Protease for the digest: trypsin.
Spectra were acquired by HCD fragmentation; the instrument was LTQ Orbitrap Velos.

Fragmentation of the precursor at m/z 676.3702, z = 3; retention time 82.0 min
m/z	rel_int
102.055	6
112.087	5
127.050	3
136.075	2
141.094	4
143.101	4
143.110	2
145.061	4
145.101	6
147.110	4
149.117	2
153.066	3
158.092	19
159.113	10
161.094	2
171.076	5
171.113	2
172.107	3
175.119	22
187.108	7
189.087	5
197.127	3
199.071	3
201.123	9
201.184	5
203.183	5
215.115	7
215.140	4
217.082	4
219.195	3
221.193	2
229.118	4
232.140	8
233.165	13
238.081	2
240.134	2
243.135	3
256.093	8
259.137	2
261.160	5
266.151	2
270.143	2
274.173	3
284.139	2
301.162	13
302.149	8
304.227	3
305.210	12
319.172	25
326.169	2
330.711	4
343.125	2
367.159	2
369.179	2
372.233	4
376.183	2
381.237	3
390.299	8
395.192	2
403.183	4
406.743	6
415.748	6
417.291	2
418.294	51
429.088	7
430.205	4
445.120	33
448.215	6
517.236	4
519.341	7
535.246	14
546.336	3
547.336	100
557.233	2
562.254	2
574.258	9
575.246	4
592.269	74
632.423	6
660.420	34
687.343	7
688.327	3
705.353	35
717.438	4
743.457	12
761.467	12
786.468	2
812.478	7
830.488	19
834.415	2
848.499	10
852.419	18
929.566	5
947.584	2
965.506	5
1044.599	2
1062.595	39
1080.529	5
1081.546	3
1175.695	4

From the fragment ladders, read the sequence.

The precursor at m/z 676.3702, charge 3+, has a neutral mass of 2026.089 Da.

The y-ion series, read from the C-terminus, with a start of 19.018 (water plus a proton):
y1 175.119: +156.101 = R
y2 232.140: +57.021 = G
y3 319.172: +87.032 = S
y4 448.215: +129.043 = E
y5 535.246: +87.031 = S
y6 592.269: +57.023 = G
y7 705.353: +113.084 = L/I
y8 852.419: +147.066 = F
y9 965.506: +113.087 = L/I
y10 1080.529: +115.023 = D
What is left from the last y ion to MH+: 946.57 = residues left unassigned

b ions in order from the N-terminus, measured from a proton (1.007):
b1 418.294: +417.287 = L/I with the terminal +304.21
b2 547.336: +129.042 = E
b3 660.420: +113.084 = L/I
b4 761.467: +101.047 = T
b5 848.499: +87.032 = S
b6 947.584: +99.085 = V
b7 1062.595: +115.011 = D
b8 1175.695: +113.100 = L/I

matched_peptide = [iTRAQ8plex]-IEITSVDLFLGSESGR; calculated_mass = 2026.089 Da. Telling L from I takes more than these masses.

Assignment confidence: 0.99
Annotation: 102.055 Imm-E | 112.087 Imm-R-NH3 | 127.050 internal-GS-H2O | 145.061 internal-GS | 158.092 y1-NH3 | 159.113 internal-SV-CO | 161.094 internal-TS-CO | 171.076 internal-TS-H2O | 171.113 internal-LG | 175.119 y1 | 187.108 internal-SV | 189.087 internal-TS | 197.127 internal-IT-H2O | 199.071 internal-SE-H2O | 201.123 internal-DL-CO | 215.115 y2-NH3 | 215.140 internal-IT | 217.082 internal-SE | 229.118 internal-DL | 232.140 y2 | 233.165 internal-LF-CO | 243.135 internal-EI | 261.160 internal-LF | 301.162 y3-H2O | 302.149 y3-NH3 | 305.210 tag ion | 319.172 y3 | 376.183 internal-DLF | 390.299 a1 | 403.183 internal-TSVD | 418.294 b1 | 430.205 y4-H2O | 448.215 y4 | 517.236 y5-H2O | 519.341 a2 | 535.246 y5 | 547.336 b2 | 574.258 y6-H2O | 575.246 y6-NH3 | 592.269 y6 | 632.423 a3 | 660.420 b3 | 687.343 y7-H2O | 688.327 y7-NH3 | 705.353 y7 | 743.457 b4-H2O | 761.467 b4 | 830.488 b5-H2O | 834.415 y8-H2O | 848.499 b5 | 852.419 y8 | 929.566 b6-H2O | 947.584 b6 | 965.506 y9 | 1044.599 b7-H2O | 1062.595 b7 | 1080.529 y10 | 1081.546 y10 13C | 1175.695 b8